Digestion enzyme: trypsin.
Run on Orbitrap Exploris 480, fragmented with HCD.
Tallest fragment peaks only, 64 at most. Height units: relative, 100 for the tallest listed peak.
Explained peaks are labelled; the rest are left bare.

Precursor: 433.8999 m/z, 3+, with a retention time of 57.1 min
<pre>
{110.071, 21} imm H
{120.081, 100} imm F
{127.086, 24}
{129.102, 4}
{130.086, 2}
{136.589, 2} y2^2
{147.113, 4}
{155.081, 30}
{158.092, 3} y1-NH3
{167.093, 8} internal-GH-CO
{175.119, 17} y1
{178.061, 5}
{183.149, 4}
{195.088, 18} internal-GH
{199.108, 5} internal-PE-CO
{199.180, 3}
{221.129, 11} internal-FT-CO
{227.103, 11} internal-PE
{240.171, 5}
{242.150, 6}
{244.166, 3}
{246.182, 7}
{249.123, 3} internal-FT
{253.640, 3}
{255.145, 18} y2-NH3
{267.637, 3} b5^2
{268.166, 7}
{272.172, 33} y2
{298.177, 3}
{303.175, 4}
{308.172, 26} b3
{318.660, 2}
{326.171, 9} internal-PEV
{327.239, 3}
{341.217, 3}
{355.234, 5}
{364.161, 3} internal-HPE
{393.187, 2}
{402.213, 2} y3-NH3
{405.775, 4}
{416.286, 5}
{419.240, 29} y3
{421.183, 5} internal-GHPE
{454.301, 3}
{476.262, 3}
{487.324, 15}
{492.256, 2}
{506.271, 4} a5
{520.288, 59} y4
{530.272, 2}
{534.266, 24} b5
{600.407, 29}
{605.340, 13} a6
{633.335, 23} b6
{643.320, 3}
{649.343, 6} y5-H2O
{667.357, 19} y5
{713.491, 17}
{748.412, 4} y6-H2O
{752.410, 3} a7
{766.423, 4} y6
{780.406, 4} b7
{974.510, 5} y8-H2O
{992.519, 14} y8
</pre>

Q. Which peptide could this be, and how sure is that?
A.
* IGHPEVFTFPR | almost certain
Probable second peptide in the scan: GPIIAGIVK (2+), giving y1 at 147.11, b2 at 155.08, y2 at 246.18, b3 at 268.17, y4 at 416.29, y5 at 487.32, y6 at 600.41, y7 at 713.49